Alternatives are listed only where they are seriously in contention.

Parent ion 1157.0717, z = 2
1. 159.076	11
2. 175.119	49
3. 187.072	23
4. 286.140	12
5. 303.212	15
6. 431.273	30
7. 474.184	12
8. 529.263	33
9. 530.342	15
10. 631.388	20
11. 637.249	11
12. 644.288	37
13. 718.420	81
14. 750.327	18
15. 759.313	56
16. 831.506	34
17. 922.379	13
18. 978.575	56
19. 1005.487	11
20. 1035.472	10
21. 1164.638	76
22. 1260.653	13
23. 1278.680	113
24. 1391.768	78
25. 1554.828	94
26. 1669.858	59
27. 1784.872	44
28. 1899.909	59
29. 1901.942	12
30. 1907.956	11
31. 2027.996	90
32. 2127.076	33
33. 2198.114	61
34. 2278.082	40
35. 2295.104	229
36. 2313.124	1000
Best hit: DAVKDDDYLNGEFISTVQKR
Estimated probability: 0.99
Lower-ranked matches: none
Chemical formula: C100H157N27O36
Backbone bonds with an ion: 18 of 19
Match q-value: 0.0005
Order not fixed by the main ion series: G11-E12
Marked peaks:
precursor	2313.12
y11	1278.68
y13	1554.83
y17	2028.00
y6	718.42
y12	1391.77
y10	1164.64
y19	2198.11
y16	1899.91
y14	1669.86
y8	978.58
b7	759.31
y1	175.12
y15	1784.87
b6	644.29
y7	831.51
b5	529.26
y18	2127.08
y3	431.27
b2	187.07
y5	631.39
y2	303.21
y4	530.34
b8	922.38
internal KDDD	474.18
b3	286.14
a2	159.08
b9	1035.47

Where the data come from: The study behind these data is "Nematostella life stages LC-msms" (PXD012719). Sample from Nematostella vectensis. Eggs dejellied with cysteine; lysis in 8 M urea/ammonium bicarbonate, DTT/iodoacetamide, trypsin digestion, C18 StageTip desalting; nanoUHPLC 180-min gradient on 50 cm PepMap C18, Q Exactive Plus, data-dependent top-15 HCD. Enzyme: trypsin. The software merged each recognised isotope cluster into one peak at charge 1.